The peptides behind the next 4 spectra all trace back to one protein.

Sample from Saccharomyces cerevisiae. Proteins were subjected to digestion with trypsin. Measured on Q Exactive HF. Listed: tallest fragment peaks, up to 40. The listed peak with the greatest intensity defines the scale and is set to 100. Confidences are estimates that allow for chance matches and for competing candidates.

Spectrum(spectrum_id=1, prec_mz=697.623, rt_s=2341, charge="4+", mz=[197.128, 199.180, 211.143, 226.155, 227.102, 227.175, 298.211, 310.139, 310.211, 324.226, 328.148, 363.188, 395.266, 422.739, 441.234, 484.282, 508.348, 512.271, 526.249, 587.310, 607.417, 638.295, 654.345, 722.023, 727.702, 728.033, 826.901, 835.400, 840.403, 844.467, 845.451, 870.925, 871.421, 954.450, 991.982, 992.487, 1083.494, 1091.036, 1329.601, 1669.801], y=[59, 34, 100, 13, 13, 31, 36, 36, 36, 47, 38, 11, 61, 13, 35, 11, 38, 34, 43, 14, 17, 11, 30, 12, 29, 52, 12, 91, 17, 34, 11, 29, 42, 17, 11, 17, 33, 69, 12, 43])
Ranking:
1. VPLIAIPTELAPKDFVENADKYSEK | 0.99
Peak annotations: 197.128 b2, 199.180 int LI-CO, 211.143 int PL, 226.155 int PK, 227.175 int LI, 298.211 int LIA, 310.139 int PTE-H2O, 310.211 b3, 324.226 int PLI, 328.148 int PTE, 363.188 y3, 395.266 int PLIA, 441.234 int IPTE, 508.348 int PLIAI, 512.271 int PTELA, 526.249 y4, 607.417 b6, 654.345 y5, 835.400 y14²⁺, 840.403 y7, 870.925 y15²⁺, 871.421 y15²⁺ M+1, 954.450 y8, 991.982 y17²⁺, 992.487 y17²⁺ M+1, 1083.494 y9, 1091.036 y19²⁺, 1669.801 y14

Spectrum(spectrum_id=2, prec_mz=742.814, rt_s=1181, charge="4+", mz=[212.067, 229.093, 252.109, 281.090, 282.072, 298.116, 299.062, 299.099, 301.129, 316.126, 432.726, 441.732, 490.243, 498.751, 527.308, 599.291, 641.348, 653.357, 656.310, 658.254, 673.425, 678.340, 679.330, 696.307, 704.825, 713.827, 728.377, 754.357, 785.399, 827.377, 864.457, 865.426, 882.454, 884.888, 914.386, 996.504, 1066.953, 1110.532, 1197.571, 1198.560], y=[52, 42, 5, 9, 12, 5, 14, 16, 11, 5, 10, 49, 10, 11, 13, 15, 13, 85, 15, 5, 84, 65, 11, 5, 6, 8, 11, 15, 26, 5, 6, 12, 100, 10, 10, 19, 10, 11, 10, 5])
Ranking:
1. NNSGYYHNSYDNNNNSNNPGSNSHRK | 0.99
Peak annotations: 212.067 b2-NH3, 229.093 b2, 252.109 int HN, 298.116 b3-H2O, 299.099 b3-NH3, 301.129 int YH, 316.126 b3, 432.726 y8-H2O²⁺, 441.732 y8²⁺, 490.243 y9-NH3²⁺, 498.751 y9²⁺, 527.308 y4, 599.291 y11²⁺, 641.348 y5, 656.310 y12²⁺, 658.254 b11²⁺, 704.825 y13-NH3²⁺, 728.377 y6, 785.399 y7, 827.377 y15²⁺, 864.457 y8-H2O, 865.426 y8-NH3, 882.454 y8, 884.888 y16²⁺, 996.504 y9, 1066.953 y19²⁺, 1110.532 y10, 1197.571 y11

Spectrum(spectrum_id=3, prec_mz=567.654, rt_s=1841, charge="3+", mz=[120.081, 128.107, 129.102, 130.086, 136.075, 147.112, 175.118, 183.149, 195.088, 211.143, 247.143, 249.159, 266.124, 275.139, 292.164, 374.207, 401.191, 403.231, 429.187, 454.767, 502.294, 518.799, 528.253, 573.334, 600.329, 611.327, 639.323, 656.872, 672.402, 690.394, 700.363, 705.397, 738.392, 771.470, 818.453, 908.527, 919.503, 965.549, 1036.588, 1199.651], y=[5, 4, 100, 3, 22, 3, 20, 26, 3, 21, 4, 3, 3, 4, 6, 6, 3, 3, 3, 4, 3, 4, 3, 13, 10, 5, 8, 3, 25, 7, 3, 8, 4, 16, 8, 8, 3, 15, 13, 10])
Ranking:
1. YKPLYAGHVVAVLDR | 0.99
Peak annotations: 136.075 Imm-Y, 175.118 y1, 183.149 int PL-CO, 195.088 int GH, 211.143 int PL, 266.124 int AGH, 275.139 b2-NH3, 292.164 b2, 374.207 int PLY, 403.231 y3, 429.187 int YAGH, 454.767 y8²⁺, 518.799 y10²⁺, 573.334 y5, 600.329 b11²⁺, 639.323 int PLYAGH, 656.872 y12²⁺, 672.402 y6, 705.397 y13²⁺, 771.470 y7, 908.527 y8, 965.549 y9, 1036.588 y10, 1199.651 b11

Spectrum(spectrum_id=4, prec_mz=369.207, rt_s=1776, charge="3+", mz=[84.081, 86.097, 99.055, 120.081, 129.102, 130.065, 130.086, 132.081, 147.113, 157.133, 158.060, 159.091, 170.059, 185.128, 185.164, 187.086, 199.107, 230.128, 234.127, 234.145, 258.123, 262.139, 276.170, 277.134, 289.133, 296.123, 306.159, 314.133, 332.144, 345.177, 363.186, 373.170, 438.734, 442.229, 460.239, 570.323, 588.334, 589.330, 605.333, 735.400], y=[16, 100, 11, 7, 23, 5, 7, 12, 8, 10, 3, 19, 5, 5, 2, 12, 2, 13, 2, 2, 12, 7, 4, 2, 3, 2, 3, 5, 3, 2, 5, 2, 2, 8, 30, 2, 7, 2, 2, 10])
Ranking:
1. IAWFKPTDK | 0.99
Peak annotations: 84.081 Imm-K-NH3, 86.097 Imm-L/I, 120.081 Imm-F, 129.102 y1-H2O, 130.086 y1-NH3, 147.113 y1, 157.133 a2, 159.091 Imm-W, 185.128 b2, 199.107 int PT, 230.128 int AW-CO, 258.123 int AW, 262.139 y2, 276.170 int FK, 296.123 int PTD-H2O, 314.133 int PTD, 345.177 y3-H2O, 363.186 y3, 442.229 y4-H2O, 460.239 y4, 570.323 y5-H2O, 588.334 y5, 735.400 y6

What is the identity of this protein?
Protein SSD1 (SSD1, P24276).

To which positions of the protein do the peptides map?
NNSGYYHNSYDNNNNSNNPGSNSHRK (124-149), YKPLYAGHVVAVLDR (535-549), IAWFKPTDK (581-589), VPLIAIPTELAPKDFVENADKYSEK (591-615).

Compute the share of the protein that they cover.
The protein has 1250 residues and they cover 75 of them (6%).